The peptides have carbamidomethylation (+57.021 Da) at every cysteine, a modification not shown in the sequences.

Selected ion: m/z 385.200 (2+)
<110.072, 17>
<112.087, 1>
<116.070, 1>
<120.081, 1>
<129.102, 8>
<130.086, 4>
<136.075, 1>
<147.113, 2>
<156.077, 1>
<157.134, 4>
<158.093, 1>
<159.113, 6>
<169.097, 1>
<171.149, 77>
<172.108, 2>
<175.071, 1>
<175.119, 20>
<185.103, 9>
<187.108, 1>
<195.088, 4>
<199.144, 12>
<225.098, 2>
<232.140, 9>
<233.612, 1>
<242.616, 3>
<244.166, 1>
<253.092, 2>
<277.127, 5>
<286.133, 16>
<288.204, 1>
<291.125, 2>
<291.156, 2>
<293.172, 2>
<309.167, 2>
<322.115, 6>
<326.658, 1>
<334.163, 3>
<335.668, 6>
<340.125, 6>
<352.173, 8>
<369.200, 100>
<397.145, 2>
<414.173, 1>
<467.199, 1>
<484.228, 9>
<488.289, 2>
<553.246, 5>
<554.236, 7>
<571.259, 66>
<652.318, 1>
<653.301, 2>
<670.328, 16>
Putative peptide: VVSDHGR - 0.99
Modified residues: none | Formula: C31H52N12O11 | Calculated mass: 768.3879 Da | Matched intensity: 89% | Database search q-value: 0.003 | Protein's organism: Neurospora crassa | Specificity: one end was not made by the enzyme | Order not shown by the fragments: none
Peak labels:
<110.072, 17> [immonium H]
<112.087, 1> [immonium R-NH3]
<116.070, 1> [unknown]
<120.081, 1> [unknown]
<129.102, 8> [unknown]
<130.086, 4> [unknown]
<136.075, 1> [unknown]
<147.113, 2> [unknown]
<156.077, 1> [unknown]
<157.134, 4> [unknown]
<158.093, 1> [y1-NH3]
<159.113, 6> [VS-CO internal]
<169.097, 1> [VS-H2O internal]
<171.149, 77> [a2]
<172.108, 2> [unknown]
<175.071, 1> [unknown]
<175.119, 20> [y1]
<185.103, 9> [unknown]
<187.108, 1> [VS internal]
<195.088, 4> [HG internal]
<199.144, 12> [b2]
<225.098, 2> [DH-CO internal]
<232.140, 9> [y2]
<233.612, 1> [y4-H2O²⁺]
<242.616, 3> [y4²⁺]
<244.166, 1> [unknown]
<253.092, 2> [DH internal]
<277.127, 5> [y5-H2O²⁺]
<286.133, 16> [y5²⁺]
<288.204, 1> [unknown]
<291.125, 2> [unknown]
<291.156, 2> [unknown]
<293.172, 2> [unknown]
<309.167, 2> [unknown]
<322.115, 6> [SDH-H2O internal]
<326.658, 1> [y6-H2O²⁺]
<334.163, 3> [unknown]
<335.668, 6> [y6²⁺]
<340.125, 6> [SDH internal]
<352.173, 8> [y3-NH3]
<369.200, 100> [y3]
<397.145, 2> [SDHG internal]
<414.173, 1> [unknown]
<467.199, 1> [y4-NH3]
<484.228, 9> [y4]
<488.289, 2> [unknown]
<553.246, 5> [y5-H2O]
<554.236, 7> [y5-NH3]
<571.259, 66> [y5]
<652.318, 1> [y6-H2O]
<653.301, 2> [y6-NH3]
<670.328, 16> [y6]

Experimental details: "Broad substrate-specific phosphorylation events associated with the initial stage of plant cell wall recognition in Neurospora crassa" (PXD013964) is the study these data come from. The sample material stems from Neurospora crassa. Sample details: strain: FGSC 2489; genotype: wild type; medium: Vogel's salts, pre-grown on 2% sucrose; treatment: D-galacturonic acid + L-rhamnose; dose: 1 mM each; time: 2 minute. Protein cleavage by trypsin. Analysis was carried out on Q Exactive.